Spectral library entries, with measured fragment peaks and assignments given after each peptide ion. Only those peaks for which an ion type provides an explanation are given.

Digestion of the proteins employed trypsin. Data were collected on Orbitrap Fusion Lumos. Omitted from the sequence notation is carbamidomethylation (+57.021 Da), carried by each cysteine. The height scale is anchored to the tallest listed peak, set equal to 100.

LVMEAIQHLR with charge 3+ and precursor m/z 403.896
110.0693/13 imm H
175.1185/36 y1
185.1643/100 a2
213.1355/8 y3(2+)
213.1596/20 b2
271.1779/5 y2-NH3
288.2028/20 y2
408.2343/23 y3-NH3
425.2614/67 y3
535.3098/9 y4-H2O
536.2979/13 y4-NH3
553.3195/59 y4
997.5147/21 y8
Certainty: high

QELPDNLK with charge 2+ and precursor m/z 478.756
101.0695/3 a1
102.0546/1 imm E
129.1019/11 y1-H2O
130.0863/6 y1-NH3
147.1125/11 y1
213.0873/7 internal-PD
230.1129/7 a2
240.0982/13 b2-H2O
241.0821/7 b2-NH3
258.1078/6 b2
260.1966/3 y2
327.1306/20 internal-PDN
353.1824/12 b3-H2O
357.2138/4 y3-NH3
371.1923/3 b3
374.2397/11 y3
440.2139/10 internal-LPDN
489.2670/8 y4
565.2620/11 b5-H2O
569.2971/2 y5-NH3
586.3204/100 y5
679.3049/20 b6-H2O
699.4049/17 y6
792.3904/4 b7-H2O
Certainty: very high

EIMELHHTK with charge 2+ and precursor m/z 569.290
110.0711/15 imm H
129.1022/31 y1-H2O
147.1124/25 y1
215.1389/100 a2
239.1133/13 internal-HT
243.1332/33 b2
248.1616/20 y2
261.0898/23 internal-ME
367.2100/35 y3-H2O
385.2219/37 y3
448.2263/36 y7(2+)
522.2793/35 y4
635.3586/32 y5
764.4008/42 y6
895.4384/55 y7
Certainty: very high

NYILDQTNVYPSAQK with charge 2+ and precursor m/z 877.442
147.1124/4 y1
199.1803/7 internal-IL-CO
227.1754/8 internal-IL
229.1172/3 internal-LD
238.1176/4 internal-PSA-H2O
244.0911/5 internal-DQ
250.1185/89 a2
256.1300/4 internal-PSA
257.1611/4 y2-H2O
258.1459/4 y2-NH3
275.1713/8 y2
277.1546/4 internal-YI
278.1140/47 b2
315.1678/8 internal-TNV
346.2100/7 y3
373.1925/5 b3-H2O
374.1723/6 b3-NH3
384.1871/14 internal-PSAQ
391.1964/43 b3
433.2388/6 y4
512.2818/9 y5-H2O
530.2916/100 y5
693.3541/36 y6
792.4232/7 y7
906.4698/7 y8
1007.5189/7 y9
1250.5950/8 y11
1363.6749/15 y12
Certainty: very high